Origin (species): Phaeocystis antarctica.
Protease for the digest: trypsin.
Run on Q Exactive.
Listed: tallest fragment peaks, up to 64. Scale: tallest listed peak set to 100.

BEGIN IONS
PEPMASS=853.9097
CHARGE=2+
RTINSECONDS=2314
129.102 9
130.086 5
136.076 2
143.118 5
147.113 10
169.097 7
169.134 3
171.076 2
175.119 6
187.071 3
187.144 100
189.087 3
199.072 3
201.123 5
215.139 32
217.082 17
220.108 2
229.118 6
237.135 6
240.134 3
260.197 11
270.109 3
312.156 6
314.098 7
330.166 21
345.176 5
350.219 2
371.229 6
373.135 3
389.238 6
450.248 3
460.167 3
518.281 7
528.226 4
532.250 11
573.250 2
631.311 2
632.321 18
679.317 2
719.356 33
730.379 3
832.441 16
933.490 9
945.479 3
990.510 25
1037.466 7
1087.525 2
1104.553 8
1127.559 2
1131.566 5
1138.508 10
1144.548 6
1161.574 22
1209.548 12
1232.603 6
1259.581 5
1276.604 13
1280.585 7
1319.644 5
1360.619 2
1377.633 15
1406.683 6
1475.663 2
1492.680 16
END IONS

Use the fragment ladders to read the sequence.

Neutral mass 1705.805 Da (precursor m/z 853.9097, 2+).

Start at 19.018 (water plus a proton) and follow the y series from the C-terminus:
y1 147.113: +128.095 = K
y2 260.197: +113.084 = L/I
y3 389.238: +129.041 = E
y4 518.281: +129.043 = E
y5 632.321: +114.040 = N
y6 719.356: +87.035 = S
y7 832.441: +113.085 = L/I
y8 933.490: +101.049 = T
y9 990.510: +57.020 = G
y10 1104.553: +114.043 = N
y11 1161.574: +57.021 = G
y12 1276.604: +115.030 = D
y14 1492.680: +216.076 = possibly D + T, or E + S
From the final y ion to the whole peptide (MH+): 214.13 = possibly L/I + T

b ions in order from the N-terminus, measured from a proton (1.007):
b2 215.139: +214.132 = possibly L/I + T
b3 330.166: +115.027 = D

Joining the ladders at b 330.166 and y 1276.604: 101.05 = T

Putting the steps together: (214.132 Da)DTDGNGTLSNEELK. This is not a full sequence. Read L as L or I.

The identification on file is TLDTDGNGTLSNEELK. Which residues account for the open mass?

214.132 Da is TL, whose residues add up to 214.132.
Whole peptide: calculated 1705.801 Da, measured 1705.805.

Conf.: 99%
Peak labels: 147.113 = y1, 260.197 = y2, 389.238 = y3, 518.281 = y4, 632.321 = y5, 719.356 = y6, 832.441 = y7, 933.490 = y8, 990.510 = y9, 1104.553 = y10, 1161.574 = y11, 1276.604 = y12, 1492.680 = y14, 215.139 = b2, 330.166 = b3, 129.102 = y1-H2O, 130.086 = y1-NH3, 371.229 = y3-H2O, 1087.525 = y10-NH3, 1144.548 = y11-NH3, 1259.581 = y12-NH3, 1360.619 = y13-NH3, 312.156 = b3-H2O, 528.226 = b5-H2O, 187.144 = a2, 189.087 = int. DT-CO, 199.072 = int. DT-H2O, 201.123 = int. LS, 217.082 = int. DT, 229.118 = int. LD, 373.135 = int. NEE, 460.167 = int. SNEE
Another precursor seems to contribute: EGELAATTQENDAGFR/2 at m/z 854.89, with 175.119 = y1, 187.071 = b2, 450.248 = y4, 679.317 = y6, 1037.466 = y9, 1138.508 = y10, 1209.548 = y11, 1280.585 = y12